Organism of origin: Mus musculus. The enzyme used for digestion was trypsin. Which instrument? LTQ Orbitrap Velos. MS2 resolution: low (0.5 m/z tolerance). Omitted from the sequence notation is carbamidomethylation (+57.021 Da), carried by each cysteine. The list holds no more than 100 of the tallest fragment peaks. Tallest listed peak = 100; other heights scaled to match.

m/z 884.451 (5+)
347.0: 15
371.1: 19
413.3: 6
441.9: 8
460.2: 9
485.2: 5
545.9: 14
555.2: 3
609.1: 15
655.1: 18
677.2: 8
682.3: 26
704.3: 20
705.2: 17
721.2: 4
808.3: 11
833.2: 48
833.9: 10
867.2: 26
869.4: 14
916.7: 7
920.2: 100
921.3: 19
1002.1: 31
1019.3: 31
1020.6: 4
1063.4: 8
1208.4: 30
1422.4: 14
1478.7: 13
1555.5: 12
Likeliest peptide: LQEALQDYYTLVDRVPGLLHHLASMDYSAVVSEEDLVTK (weak)
Precursor neutral mass: 4417.219 Da
Fragment assignments:
  347.0 y3
  371.1 b3
  441.9 b4
  460.2 y4
  555.2 b5
  655.1 a6
  704.3 y6
  833.2 y7
  920.2 y8
  921.3 y8 isotope
  1019.3 y9
  1208.4 b10-NH3
  1422.4 y13-NH3